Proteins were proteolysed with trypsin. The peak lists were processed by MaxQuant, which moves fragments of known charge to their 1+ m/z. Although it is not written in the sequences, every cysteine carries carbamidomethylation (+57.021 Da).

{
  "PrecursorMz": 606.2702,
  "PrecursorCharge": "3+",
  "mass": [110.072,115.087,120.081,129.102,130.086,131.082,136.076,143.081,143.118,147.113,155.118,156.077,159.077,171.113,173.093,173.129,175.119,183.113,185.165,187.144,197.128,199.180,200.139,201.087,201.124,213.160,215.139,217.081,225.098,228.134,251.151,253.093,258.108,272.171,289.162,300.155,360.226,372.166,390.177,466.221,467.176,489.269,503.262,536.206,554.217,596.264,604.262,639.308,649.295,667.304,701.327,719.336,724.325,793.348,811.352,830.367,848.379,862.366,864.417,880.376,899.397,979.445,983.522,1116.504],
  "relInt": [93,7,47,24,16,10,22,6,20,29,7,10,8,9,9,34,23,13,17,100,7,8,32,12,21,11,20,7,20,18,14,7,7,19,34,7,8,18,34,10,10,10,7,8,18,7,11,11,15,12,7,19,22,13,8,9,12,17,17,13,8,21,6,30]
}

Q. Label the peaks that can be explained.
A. 110.072 (immonium H); 120.081 (immonium F); 372.166 (y3-18); 390.177 (y3); 503.262 (y4); 536.206 (b5-18); 554.217 (b5); 639.308 (a6); 649.295 (b6-18); 667.304 (b6); 701.327 (y6-18); 719.336 (y6); 724.325 (b7); 793.348 (b8-18); 811.352 (b8); 830.367 (y7-18); 848.379 (y7); 880.376 (b9-18)

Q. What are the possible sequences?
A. DDVHSLGSSAEDTLHSF - confident

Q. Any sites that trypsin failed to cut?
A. None were missed.

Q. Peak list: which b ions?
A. b5, b6, b7 and b8.

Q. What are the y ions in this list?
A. y3, y4, y6 and y7.